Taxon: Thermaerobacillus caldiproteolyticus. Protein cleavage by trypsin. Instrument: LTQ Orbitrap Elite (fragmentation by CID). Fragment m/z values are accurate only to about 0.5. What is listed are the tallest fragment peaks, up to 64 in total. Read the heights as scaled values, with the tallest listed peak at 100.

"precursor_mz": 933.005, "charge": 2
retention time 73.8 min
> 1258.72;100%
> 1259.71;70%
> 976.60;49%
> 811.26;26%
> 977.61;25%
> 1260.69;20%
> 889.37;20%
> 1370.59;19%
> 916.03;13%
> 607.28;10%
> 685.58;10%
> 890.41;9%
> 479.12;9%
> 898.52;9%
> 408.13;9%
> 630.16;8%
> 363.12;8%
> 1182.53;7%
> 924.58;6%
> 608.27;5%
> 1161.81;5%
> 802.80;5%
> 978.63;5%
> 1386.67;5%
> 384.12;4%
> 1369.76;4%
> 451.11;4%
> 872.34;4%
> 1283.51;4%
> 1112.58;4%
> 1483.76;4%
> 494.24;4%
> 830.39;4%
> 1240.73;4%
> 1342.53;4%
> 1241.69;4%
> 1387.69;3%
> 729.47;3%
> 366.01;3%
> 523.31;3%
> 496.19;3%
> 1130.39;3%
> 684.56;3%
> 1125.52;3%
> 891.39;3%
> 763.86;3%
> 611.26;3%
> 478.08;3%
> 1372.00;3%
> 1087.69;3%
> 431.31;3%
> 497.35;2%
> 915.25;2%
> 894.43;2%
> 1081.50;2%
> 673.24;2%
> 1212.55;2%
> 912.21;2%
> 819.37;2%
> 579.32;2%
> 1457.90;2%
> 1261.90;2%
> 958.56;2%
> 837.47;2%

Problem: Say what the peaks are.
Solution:
y4: 523.31
y9: 976.60
y12: 1258.72
y13: 1386.67
y14: 1457.90
y14 2+: 729.47
y15 2+: 811.26
b3: 408.13
b4: 479.12
b5: 607.28
b8: 889.37
b11: 1130.39
b13: 1342.53
y9-H2O: 958.56
y12-H2O: 1240.73
y13-NH3: 1369.76
b8-NH3: 872.34
b11-H2O: 1112.58
a4: 451.11
a5: 579.32
b5 13C: 608.27
b8 13C: 890.41
y9 13C: 977.61
y12 13C: 1259.71
y13 13C: 1387.69

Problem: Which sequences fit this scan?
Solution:
* MIYAQPGQPGSLVTFKK (very strong, 99%)

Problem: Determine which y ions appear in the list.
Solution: y4, y9, y12, y13, y14 and y15.

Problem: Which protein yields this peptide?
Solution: Putative aldehyde dehydrogenase AldA (HNR31_001308, A0A7W0BY09), residues 1 to 17.